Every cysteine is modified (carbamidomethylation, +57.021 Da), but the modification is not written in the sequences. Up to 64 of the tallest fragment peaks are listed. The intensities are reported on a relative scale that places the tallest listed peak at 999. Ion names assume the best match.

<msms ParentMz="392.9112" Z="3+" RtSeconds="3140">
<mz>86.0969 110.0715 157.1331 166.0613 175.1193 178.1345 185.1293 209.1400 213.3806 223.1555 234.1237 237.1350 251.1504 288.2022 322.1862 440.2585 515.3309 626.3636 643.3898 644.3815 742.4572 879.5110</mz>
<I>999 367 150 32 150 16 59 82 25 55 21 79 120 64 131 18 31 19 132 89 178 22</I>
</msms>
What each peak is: {"y1 +R": 175.1193, "y2 +L": 288.2022, "y4 +NL": 515.3309, "y5 +Q": 643.3898, "y6 +V": 742.4572, "y7 +H": 879.5110, "y7(2+)": 440.2585, "b2 +LA": 185.1293, "y5-NH3": 626.3636, "b6-H2O": 644.3815, "a2": 157.1331, "internal HV-CO": 209.1400, "internal LH-CO": 223.1555, "internal HV": 237.1350, "internal LH": 251.1504, "internal ALH": 322.1862, "immonium L/I": 86.0969, "immonium H": 110.0715}
Rank 1: LALHVQNLLR
Est. probability: 0.99
Modifications: none; Mass error: -1.8 ppm; Cleavages seen: 7 of 9; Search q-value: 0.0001; Protein: PRD domain-containing protein (F6W70_15235, A0AAD3ZY73); Residues: 321-330; Order taken from the database: L1-A2, N7-L8

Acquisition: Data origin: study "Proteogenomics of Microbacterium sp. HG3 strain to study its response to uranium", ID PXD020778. This sample is of Microbacterium sp. origin. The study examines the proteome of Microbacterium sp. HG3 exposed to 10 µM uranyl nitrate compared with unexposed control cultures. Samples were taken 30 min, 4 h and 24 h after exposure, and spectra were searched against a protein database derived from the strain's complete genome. Conditions of this sample: strain: HG3. The protease used was trypsin. Instrument | Q Exactive HF.